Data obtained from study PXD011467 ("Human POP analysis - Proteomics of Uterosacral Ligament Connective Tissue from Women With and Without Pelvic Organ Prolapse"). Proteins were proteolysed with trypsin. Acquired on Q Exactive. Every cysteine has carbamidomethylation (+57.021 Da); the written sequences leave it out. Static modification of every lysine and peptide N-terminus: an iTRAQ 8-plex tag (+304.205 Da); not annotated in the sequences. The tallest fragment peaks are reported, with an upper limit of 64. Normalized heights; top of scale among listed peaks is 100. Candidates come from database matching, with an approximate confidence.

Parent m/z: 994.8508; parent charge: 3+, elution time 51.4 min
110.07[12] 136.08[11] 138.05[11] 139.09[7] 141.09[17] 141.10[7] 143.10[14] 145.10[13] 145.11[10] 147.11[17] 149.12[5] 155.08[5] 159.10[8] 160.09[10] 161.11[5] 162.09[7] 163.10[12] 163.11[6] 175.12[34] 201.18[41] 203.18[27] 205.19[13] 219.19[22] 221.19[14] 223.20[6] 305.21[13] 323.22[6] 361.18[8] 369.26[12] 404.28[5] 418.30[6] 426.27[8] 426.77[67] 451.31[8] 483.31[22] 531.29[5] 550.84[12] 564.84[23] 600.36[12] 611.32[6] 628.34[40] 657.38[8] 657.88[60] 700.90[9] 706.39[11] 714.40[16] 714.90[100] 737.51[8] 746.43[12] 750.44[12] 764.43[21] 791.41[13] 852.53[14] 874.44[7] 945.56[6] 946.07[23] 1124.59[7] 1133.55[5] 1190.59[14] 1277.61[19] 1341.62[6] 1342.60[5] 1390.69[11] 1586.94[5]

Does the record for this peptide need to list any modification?
Nope.

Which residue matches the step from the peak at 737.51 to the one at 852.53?
Gap 115.02: aspartate (D), residue mass 115.03.

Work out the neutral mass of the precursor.
2981.531 Da; that is (m/z − 1.00728) times 3.

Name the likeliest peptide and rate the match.
KDLYANNVMSGGTTMYPGIADR [99%]

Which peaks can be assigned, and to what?
426.77 (b2^2), 628.34 (y6), 175.12 (y1), 564.84 (b4^2), 483.31 (b3^2), 714.40 (b7^2), 852.53 (b2), 305.21 (intact tag), 791.41 (y7), 600.36 (b5^2), 369.26 (b1^2), 136.08 (imm(Y)), 657.38 (b6^2), 737.51 (b1), 361.18 (y3), 611.32 (y6-NH3), 531.29 (y5)

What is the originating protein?
Actin, alpha skeletal muscle (ACTA1, P68133), residues 293 to 314.

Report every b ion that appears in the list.
b1, b2, b3, b4, b5, b6 and b7.